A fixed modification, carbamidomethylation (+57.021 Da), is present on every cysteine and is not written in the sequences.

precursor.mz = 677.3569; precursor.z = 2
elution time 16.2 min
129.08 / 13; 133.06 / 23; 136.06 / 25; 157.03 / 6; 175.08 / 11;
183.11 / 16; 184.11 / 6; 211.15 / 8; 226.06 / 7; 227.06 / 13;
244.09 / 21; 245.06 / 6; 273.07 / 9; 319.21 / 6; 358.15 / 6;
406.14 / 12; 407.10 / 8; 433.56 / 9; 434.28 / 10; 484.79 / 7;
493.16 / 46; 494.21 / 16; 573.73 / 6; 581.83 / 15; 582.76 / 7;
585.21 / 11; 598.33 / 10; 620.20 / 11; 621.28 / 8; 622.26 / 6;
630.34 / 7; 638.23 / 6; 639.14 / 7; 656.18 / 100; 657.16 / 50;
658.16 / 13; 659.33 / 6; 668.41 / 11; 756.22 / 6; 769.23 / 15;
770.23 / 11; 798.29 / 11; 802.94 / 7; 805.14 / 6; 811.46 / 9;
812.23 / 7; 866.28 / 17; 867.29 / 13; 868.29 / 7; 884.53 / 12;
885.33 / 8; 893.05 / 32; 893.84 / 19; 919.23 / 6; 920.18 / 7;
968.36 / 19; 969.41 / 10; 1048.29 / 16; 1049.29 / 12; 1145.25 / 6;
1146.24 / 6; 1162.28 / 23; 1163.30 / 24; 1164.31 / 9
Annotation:
175.08	y1
585.21	y4
798.29	y6
968.36	y8
484.79	y8²⁺
598.33	y11²⁺
273.07	b4
769.23	b9
157.03	y1-H2O
358.15	a5
668.41	parent-H2O²⁺
969.41	y8 isotope
Peptide: SAGGIGLNVHCIR
Confidence in the match: probable, 90%
Molecular formula: C56H96N20O17S | Calculated monoisotopic mass: 1352.6983 Da | Precursor mass error: +0.7 ppm | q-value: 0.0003 | From protein: Ribonucleoside-diphosphate reductase large subunit (RnrL, P48591) | Location: 255-267 | Species: Drosophila melanogaster | Measured neutral mass: 1352.699 Da | Order taken from the database: S1-A2, G6-L7, N8-V9, H10-I12

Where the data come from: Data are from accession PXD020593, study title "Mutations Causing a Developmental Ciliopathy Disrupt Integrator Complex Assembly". The study covers Drosophila melanogaster and Homo sapiens. The sample: strain: S2. Enzymatic digestion was performed using trypsin. MS/MS acquired on Orbitrap Fusion. Fragment tolerance: 0.5 m/z.